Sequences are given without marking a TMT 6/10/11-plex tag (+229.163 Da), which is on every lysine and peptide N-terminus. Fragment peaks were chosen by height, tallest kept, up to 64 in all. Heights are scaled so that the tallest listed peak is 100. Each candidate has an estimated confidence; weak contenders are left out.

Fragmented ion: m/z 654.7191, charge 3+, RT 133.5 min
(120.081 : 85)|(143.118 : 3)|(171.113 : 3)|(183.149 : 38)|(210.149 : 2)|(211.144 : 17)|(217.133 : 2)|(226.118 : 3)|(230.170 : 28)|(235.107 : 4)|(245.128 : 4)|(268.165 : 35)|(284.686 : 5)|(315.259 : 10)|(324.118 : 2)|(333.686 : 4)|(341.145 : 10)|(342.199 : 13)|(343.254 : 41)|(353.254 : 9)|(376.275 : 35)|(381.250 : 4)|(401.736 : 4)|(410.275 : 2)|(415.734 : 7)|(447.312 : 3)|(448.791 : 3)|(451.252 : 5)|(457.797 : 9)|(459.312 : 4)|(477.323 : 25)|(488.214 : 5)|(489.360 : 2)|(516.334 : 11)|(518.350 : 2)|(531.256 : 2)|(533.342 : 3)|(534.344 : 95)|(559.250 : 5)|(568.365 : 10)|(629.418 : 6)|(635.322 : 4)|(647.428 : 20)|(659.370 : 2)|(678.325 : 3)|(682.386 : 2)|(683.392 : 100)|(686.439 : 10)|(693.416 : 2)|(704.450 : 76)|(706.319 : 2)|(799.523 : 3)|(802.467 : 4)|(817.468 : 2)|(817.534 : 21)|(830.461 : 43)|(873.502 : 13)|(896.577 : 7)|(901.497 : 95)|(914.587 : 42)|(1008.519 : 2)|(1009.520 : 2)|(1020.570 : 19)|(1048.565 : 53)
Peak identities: 376.28 = y1 +K, 477.32 = y2 +T, 534.34 = y3 +G, 647.43 = y4 +L, 704.45 = y5 +G, 817.53 = y6 +L, 914.59 = y7 +P, 457.80 = y7++, 343.25 = b1 +L, 568.37 = b3 +PQ, 683.39 = b4 +D, 830.46 = b5 +F, 901.50 = b6 +A, 1048.57 = b7 +F, 459.31 = y2-H2O, 516.33 = y3-H2O, 629.42 = y4-H2O, 686.44 = y5-H2O, 799.52 = y6-H2O, 896.58 = y7-H2O, 448.79 = y7-H2O++, 315.26 = a1, 802.47 = a5, 873.50 = a6, 1020.57 = a7, 143.12 = internal LG-CO, 171.11 = internal LG, 183.15 = internal PL-CO, 211.14 = internal PL, 217.13 = internal FP-CO, 226.12 = internal PQ, 245.13 = internal FP, 268.17 = internal PLG, 341.15 = internal PQD, 381.25 = internal PLGL, 488.21 = internal PQDF, 559.25 = internal PQDFA, 706.32 = internal PQDFAF, 120.08 = Imm-F, 230.17 = cleaved tag
Leading candidate: LPQDFAFPLGLGTK
Probability: 99%
Mods: only the fixed ones
Chemical formula: C88[13C]8H150N18[15N]2O23
Monoisotopic mass: 1961.1392 Da
Precursor error: -1.9 ppm
From protein: Phospholipid-transporting ATPase (ATP8B, Q9VGD4)
Protein positions: 1630-1643
Species: Drosophila melanogaster
Measured neutral mass: 1961.135 Da
Residues whose order the peaks leave open: P2-Q3

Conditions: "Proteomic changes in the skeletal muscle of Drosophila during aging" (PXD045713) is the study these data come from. Species of origin: Drosophila melanogaster. Conditions of this sample: run type: fraction series; strain: w1118; material: thorax (skeletal muscle), male; mixed conditions: age 1 week and 8 weeks; fraction: 14. Digestion: trypsin. MS2 spectra: HCD, acquired on Orbitrap Fusion.